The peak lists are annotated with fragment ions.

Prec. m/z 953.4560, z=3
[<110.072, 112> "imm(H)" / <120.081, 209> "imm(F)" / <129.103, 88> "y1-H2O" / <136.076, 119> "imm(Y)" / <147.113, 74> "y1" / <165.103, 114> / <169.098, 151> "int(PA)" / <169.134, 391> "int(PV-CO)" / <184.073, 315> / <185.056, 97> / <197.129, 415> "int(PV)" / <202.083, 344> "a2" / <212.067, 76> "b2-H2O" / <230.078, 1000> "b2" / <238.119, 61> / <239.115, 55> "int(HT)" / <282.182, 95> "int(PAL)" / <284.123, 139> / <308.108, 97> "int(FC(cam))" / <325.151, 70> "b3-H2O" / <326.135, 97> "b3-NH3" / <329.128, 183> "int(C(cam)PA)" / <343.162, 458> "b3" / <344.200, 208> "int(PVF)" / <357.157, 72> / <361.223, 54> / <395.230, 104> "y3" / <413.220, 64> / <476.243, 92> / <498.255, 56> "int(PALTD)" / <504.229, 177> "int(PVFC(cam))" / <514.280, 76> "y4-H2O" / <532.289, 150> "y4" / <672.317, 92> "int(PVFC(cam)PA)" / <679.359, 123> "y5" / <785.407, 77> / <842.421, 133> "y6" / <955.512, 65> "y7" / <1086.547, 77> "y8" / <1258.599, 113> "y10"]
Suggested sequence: NDIPVFC(cam)PALTDGSLGDMLYFHTFK (highly likely)
Modifications: carbamidomethylation on C7; Precursor mass error: +0.2 ppm; Bonds covered: 10 of 24; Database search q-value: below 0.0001; Protein match: Deoxyhypusine synthase (dys-1, P49365); Neutral mass: 2857.346 Da; Residues whose order the peaks leave open: N1-D2, P4-L15, G16-D17, T23-F24

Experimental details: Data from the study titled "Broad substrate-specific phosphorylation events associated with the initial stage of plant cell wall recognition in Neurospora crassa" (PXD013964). Species sampled: Neurospora crassa. Experimental condition: strain: FGSC 2489; genotype: wild type; medium: Vogel's salts, pre-grown on 2% sucrose; treatment: cellobiose; dose: 0.5%; time: 2 minute. The protease here was trypsin. Spectrometer: Q Exactive.